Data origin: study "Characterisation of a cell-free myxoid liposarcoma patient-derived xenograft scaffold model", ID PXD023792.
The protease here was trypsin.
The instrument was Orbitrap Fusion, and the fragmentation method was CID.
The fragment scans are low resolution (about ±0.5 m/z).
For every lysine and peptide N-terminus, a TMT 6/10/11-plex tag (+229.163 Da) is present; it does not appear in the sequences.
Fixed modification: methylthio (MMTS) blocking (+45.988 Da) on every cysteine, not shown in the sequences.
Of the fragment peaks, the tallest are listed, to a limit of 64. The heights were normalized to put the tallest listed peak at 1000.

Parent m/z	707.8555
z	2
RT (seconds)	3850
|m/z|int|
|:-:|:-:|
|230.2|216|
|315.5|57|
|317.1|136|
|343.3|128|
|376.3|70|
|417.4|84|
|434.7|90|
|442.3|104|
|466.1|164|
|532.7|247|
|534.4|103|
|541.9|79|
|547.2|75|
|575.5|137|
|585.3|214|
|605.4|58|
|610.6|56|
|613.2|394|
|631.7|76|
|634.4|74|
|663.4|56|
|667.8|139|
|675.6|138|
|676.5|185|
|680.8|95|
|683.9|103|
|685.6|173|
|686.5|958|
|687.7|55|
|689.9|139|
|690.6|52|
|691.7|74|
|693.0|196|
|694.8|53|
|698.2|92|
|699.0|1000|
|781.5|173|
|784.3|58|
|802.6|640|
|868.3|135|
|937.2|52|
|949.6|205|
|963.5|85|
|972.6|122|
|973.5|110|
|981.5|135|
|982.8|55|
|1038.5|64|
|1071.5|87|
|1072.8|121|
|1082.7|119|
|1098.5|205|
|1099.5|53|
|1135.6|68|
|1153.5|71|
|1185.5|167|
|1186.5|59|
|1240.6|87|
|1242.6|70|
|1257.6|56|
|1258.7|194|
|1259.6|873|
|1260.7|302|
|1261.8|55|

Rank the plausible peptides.
SCFPASLTASR
Confidence: confident, 99%

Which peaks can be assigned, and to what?
317.1 = b1; 466.1 = b2; 547.2 = y5; 585.3 = a3; 613.2 = b3; 634.4 = y6; 699.0 = precursor-H2O++; 781.5 = b5; 784.3 = y8-H2O; 802.6 = y8; 868.3 = b6; 949.6 = y9; 963.5 = b7-H2O; 981.5 = b7; 1082.7 = b8; 1098.5 = y10; 1099.5 = y10 13C; 1135.6 = b9-H2O; 1153.5 = b9; 1240.6 = b10

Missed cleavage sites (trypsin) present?
None.

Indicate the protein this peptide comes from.
7SK snRNA methylphosphate capping enzyme (MEPCE, Q7L2J0), residues 521 to 531.